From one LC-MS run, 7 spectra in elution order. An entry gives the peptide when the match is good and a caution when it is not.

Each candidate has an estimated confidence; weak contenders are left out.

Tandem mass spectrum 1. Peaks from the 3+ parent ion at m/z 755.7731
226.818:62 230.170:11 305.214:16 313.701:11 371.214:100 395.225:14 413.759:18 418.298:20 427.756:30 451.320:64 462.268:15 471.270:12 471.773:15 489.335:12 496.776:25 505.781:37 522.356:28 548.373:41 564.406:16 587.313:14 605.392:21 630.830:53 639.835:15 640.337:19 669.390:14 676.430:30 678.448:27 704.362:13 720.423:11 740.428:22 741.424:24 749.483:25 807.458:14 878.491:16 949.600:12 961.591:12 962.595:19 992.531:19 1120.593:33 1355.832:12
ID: (+304.21)-ITSNSAGGQPVSLANLK(+304.21)
Conf.: 0.99
Bonds covered: 11 of 16 | Specificity: one end was not made by the enzyme
Annotated peaks: 305.214 whole tag, 418.298 b1, 451.320 y1, 564.406 y2, 678.448 y3, 720.423 b4, 749.483 y4, 807.458 b5, 878.491 b6, 949.600 y6, 992.531 b8, 1120.593 b9

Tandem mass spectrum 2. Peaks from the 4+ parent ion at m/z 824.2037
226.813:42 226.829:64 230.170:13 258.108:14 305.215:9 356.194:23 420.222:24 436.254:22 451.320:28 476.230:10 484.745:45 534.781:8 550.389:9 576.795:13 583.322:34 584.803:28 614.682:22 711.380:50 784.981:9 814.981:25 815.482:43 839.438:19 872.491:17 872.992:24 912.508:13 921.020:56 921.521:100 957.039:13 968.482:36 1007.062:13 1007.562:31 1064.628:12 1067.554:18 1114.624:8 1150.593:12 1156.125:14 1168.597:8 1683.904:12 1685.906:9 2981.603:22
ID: (+304.21)-MFQQEVTITAPN(+0.98)GLHTRPAAQFVK(+304.21)
Conf.: 0.90
Bonds covered: 13 of 23
Annotated peaks: 305.215 whole tag, 436.254 b1, 451.320 y1, 550.389 y2, 583.322 b2, 711.380 b3, 814.981 y12++, 815.482 y12++ 13C, 839.438 b4, 872.491 y13++, 872.992 y13++ 13C, 912.508 y14-NH3++, 921.020 y14++, 921.521 y14++ 13C, 968.482 b5, 1007.062 y16++, 1067.554 b6, 1150.593 b7-H2O, 1168.597 b7

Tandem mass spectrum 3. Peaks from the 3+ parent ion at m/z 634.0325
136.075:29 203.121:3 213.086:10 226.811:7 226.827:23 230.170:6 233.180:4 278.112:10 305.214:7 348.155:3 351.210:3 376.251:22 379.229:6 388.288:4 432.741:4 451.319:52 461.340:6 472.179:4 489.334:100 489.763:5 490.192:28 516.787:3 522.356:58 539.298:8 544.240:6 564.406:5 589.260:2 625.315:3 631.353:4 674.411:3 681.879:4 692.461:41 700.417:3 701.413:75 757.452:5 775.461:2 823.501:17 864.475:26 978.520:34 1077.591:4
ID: (+304.21)-AIPN(+0.98)YNVMGLAK(+304.21)
Conf.: 0.98
Bonds covered: 9 of 11
Annotated peaks: 136.075 Y immonium, 213.086 internal-PN(+0.98), 278.112 internal-YN, 305.214 whole tag, 376.251 b1, 451.319 y1, 461.340 a2, 489.334 b2, 490.192 internal-PN(+0.98)YN, 522.356 y2, 589.260 internal-PN(+0.98)YNV, 692.461 y4, 701.413 b4, 823.501 y5, 864.475 b5, 978.520 b6, 1077.591 b7

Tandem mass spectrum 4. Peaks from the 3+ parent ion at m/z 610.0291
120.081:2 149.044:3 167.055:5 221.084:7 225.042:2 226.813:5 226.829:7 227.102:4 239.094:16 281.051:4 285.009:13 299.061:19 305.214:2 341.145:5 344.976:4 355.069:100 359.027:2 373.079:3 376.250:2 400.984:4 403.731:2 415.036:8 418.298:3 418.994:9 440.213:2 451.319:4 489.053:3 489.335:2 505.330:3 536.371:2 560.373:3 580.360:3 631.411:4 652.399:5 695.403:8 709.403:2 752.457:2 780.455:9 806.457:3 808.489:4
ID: (+304.21)-IYNILTPEQ(+0.98)K(+304.21)
Conf.: 0.90
Bonds covered: 7 of 9
Annotated peaks: 305.214 whole tag, 403.731 y4++, 418.298 b1, 451.319 y1, 580.360 y2, 695.403 b3, 709.403 y3, 806.457 y4, 808.489 b4

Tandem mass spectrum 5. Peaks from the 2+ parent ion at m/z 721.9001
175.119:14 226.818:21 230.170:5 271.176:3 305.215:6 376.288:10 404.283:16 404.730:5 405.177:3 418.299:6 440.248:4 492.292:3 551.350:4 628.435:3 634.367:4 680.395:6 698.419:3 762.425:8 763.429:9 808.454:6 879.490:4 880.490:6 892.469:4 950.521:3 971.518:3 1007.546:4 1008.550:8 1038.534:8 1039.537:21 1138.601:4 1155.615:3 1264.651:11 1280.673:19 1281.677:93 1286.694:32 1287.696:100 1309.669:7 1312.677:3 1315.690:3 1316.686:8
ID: (+304.21)-VFEQAAGFLR isolated at M+1
Conf.: 0.90
Bonds covered: 8 of 9
Annotated peaks: 175.119 y1, 271.176 y2-NH3, 305.215 whole tag, 376.288 a1, 404.283 b1, 492.292 y4, 551.350 b2, 634.367 y6, 680.395 b3, 762.425 y7, 763.429 y7 13C, 808.454 b4, 879.490 b5, 880.490 b5 13C, 950.521 b6, 1007.546 b7, 1008.550 b7 13C, 1038.534 y9, 1039.537 y9 13C

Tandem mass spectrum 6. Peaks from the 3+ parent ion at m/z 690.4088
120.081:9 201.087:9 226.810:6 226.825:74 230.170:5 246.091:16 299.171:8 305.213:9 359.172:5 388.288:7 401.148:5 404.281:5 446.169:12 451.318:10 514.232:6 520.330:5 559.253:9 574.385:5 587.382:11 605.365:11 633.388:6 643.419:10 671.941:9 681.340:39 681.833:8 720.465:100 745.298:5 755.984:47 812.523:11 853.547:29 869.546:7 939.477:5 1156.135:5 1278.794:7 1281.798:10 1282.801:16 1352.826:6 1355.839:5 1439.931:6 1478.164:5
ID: AEMNIAPGK(+304.21)PLELLLR
Conf.: 0.99
Bonds covered: 8 of 15
Annotated peaks: 201.087 b2, 246.091 internal-MN, 299.171 internal-NIA, 305.213 whole tag, 359.172 internal-MNI, 446.169 b4, 559.253 b5, 587.382 internal-PGK(+304.21), 643.419 y5, 671.941 y9++, 720.465 y10++, 755.984 y11++, 812.523 y12++, 853.547 y7, 869.546 y13++, 1439.931 y10

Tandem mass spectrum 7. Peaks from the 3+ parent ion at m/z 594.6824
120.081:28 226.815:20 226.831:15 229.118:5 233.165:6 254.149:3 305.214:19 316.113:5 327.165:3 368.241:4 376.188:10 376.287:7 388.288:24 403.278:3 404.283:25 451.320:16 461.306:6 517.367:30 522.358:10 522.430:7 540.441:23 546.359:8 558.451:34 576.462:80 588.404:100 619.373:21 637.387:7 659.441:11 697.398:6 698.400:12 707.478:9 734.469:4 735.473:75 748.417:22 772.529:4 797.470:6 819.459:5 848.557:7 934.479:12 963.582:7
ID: (+304.21)-VLAFLDAED(-18.01)AK(+304.21)
Conf.: 0.65
Close rivals: (+304.21)-VLAFLDAE(-18.01)DAK(+304.21) (prob. 0.25)
Positional isomers that this scan does not fully resolve.
Annotated peaks, assuming the first: 120.081 F immonium, 229.118 internal-LD, 305.214 whole tag, 316.113 internal-DAE, 376.188 internal-FLD, 376.287 a1, 404.283 b1, 451.320 y1, 517.367 b2, 522.358 y2, 588.404 b3, 619.373 y3, 707.478 a4, 735.473 b4, 748.417 y4, 819.459 y5, 848.557 b5, 934.479 y6, 963.582 b6

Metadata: Digestion enzyme: trypsin. Mass spectrometer: Orbitrap Fusion Lumos.